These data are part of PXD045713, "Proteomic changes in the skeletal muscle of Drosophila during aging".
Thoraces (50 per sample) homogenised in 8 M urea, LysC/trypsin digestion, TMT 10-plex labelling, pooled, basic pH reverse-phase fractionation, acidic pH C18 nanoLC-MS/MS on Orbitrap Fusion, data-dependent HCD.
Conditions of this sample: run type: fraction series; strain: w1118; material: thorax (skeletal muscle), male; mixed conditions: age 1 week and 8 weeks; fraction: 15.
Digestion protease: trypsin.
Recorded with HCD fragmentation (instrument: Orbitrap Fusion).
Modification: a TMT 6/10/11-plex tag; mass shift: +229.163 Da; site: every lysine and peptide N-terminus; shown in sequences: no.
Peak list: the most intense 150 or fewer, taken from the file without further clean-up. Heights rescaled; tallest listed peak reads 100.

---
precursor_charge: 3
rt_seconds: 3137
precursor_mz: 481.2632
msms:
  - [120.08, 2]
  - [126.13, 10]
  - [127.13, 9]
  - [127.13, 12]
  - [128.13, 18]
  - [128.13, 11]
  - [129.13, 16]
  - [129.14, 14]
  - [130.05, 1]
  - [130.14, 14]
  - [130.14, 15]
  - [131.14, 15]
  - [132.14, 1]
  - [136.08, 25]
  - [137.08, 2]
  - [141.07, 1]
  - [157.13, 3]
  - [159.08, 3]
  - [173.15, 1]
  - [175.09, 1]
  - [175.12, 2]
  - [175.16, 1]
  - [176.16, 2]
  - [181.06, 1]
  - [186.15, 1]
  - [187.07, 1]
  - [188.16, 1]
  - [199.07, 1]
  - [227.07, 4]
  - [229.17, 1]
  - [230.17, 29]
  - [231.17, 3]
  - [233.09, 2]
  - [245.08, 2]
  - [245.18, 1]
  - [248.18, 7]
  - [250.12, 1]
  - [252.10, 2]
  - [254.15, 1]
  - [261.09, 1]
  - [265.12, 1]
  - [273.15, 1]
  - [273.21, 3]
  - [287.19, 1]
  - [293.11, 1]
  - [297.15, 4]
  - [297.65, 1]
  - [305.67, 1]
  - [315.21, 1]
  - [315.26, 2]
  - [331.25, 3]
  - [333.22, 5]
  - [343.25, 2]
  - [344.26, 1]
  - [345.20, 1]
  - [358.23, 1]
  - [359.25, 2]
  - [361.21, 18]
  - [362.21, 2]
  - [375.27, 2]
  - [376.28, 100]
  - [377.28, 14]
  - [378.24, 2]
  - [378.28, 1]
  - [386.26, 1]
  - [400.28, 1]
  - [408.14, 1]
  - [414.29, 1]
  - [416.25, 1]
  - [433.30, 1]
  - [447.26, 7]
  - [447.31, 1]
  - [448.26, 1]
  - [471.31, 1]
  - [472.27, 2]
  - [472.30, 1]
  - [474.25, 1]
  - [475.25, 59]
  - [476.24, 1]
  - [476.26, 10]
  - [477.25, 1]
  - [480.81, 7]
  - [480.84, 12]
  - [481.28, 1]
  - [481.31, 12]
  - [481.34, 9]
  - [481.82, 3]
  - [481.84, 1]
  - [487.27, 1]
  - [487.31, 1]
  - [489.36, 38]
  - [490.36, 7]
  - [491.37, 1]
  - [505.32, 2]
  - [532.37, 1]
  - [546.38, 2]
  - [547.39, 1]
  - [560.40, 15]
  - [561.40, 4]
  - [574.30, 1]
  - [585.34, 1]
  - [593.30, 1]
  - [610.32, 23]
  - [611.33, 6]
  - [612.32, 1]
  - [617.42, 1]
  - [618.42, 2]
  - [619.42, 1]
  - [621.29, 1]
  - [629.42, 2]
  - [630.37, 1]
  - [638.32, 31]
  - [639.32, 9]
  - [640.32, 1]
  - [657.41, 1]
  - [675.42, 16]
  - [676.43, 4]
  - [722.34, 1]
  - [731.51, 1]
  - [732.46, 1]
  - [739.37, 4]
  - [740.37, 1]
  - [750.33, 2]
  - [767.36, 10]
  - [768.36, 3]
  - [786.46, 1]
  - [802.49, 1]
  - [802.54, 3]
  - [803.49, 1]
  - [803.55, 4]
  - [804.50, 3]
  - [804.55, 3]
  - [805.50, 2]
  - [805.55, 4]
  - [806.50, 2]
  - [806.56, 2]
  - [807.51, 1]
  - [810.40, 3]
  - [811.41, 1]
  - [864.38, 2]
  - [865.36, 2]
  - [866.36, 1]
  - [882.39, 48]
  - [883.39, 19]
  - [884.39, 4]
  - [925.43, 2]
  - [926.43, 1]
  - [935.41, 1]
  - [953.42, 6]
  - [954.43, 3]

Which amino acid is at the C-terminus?
Lysine, written K.

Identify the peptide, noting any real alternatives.
MNYEDAIK
Confidence: 99%

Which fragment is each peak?
126.13: tag reporter
127.13: tag reporter
127.13: tag reporter
128.13: tag reporter
128.13: tag reporter
129.13: tag reporter
129.14: tag reporter
130.14: tag reporter
130.14: tag reporter
131.14: tag reporter
132.14: tag reporter+i
136.08: immonium Y
137.08: immonium Y+i
159.08: internal DA-28
187.07: internal DA
227.07: internal ED-18
230.17: intact tag
231.17: intact tag+i
245.08: internal ED
245.18: y2(2+)
265.12: internal YE-28
293.11: internal YE
333.22: a1
359.25: y1-17
361.21: b1
362.21: b1+i
376.28: y1
377.28: y1+i
378.28: y1+2i
408.14: internal YED
447.26: a2
448.26: a2+i
475.25: b2
476.26: b2+i
489.36: y2
490.36: y2+i
491.37: y2+2i
560.40: y3
561.40: y3+i
610.32: a3
611.33: a3+i
621.29: b3-17
638.32: b3
639.32: b3+i
640.32: b3+2i
657.41: y4-18
675.42: y4
676.43: y4+i
739.37: a4
740.37: a4+i
750.33: b4-17
767.36: b4
768.36: b4+i
786.46: y5-18
864.38: b5-18
865.36: b5-17
866.36: b5-17+i
882.39: b5
883.39: b5+i
884.39: b5+2i
925.43: a6
926.43: a6+i
935.41: b6-18
953.42: b6
954.43: b6+i

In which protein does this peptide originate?
Asparagine--tRNA ligase, cytoplasmic (AsnRS, Q9V434), residues 401 to 408.

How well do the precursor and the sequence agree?
With a calculated m/z of 481.2636, the error comes to -0.7 ppm.

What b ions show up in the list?
b1, b2, b3, b4, b5 and b6.

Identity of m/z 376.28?
mz=376.28; ion=y1; description=the last residue (K), charge 1+